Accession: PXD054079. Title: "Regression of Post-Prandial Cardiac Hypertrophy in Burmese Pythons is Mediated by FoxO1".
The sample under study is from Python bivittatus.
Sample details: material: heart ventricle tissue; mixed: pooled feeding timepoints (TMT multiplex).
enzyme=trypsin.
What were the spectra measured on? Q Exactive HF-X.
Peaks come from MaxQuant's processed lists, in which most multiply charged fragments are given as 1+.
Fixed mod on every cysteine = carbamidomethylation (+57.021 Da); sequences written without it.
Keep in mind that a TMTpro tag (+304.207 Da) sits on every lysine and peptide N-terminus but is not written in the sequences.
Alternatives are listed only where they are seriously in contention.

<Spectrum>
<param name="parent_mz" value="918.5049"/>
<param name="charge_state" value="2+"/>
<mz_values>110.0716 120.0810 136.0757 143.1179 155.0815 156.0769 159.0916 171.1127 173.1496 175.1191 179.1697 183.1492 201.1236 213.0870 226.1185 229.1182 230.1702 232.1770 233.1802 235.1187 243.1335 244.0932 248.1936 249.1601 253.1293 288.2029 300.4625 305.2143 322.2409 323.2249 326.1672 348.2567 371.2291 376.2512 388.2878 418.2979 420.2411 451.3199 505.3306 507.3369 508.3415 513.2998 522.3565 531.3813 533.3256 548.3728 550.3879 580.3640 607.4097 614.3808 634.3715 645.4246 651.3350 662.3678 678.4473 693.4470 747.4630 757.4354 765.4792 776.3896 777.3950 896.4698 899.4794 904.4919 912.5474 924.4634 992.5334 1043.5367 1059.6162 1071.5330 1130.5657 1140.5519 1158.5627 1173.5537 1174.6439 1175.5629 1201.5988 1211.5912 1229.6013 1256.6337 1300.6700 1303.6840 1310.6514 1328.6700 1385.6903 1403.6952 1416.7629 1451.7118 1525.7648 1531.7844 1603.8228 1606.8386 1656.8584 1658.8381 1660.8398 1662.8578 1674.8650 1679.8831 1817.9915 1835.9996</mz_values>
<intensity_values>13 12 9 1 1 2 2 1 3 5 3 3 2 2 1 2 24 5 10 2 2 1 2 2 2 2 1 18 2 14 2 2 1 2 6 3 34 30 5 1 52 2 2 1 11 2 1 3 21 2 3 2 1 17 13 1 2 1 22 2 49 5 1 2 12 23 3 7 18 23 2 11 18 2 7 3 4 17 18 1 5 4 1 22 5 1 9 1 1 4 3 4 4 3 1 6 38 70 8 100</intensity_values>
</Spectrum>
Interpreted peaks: 451.3199 = y1 | 508.3415 = y2 | 607.4097 = y3 | 678.4473 = y4 | 765.4792 = y5 | 912.5474 = y6 | 1059.6162 = y7 | 1174.6439 = y8 | 1303.6840 = y9 | 1416.7629 = y10 | 420.2411 = b1 | 533.3256 = b2 | 662.3678 = b3 | 777.3950 = b4 | 924.4634 = b5 | 1071.5330 = b6 | 1158.5627 = b7 | 1229.6013 = b8 | 1328.6700 = b9 | 1385.6903 = b10 | 747.4630 = y5-H2O | 1140.5519 = b7-H2O | 1211.5912 = b8-H2O | 1310.6514 = b9-H2O | 505.3306 = a2 | 634.3715 = a3 | 896.4698 = a5 | 1043.5367 = a6 | 1130.5657 = a7 | 1201.5988 = a8 | 1300.6700 = a9 | 1835.9996 = prec | 143.1179 = int AV-CO | 171.1127 = int AV | 243.1335 = int LE | 120.0810 = immonium F | 305.2143 = tag ion
Interpretation: DLEDFFSAVGK
Chance of being right: 99%
Modified residues: only the fixed ones
Chemical formula: C72[13C]14H132N14[15N]4O25
Theoretical neutral mass: 1834.9962 Da
Backbone bonds with an ion: 10 of 10
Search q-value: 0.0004
Protein match: Probable RNA-binding protein 23 isoform X1 (RBM23, A0A9F2R888)
Neutral mass: 1834.995 Da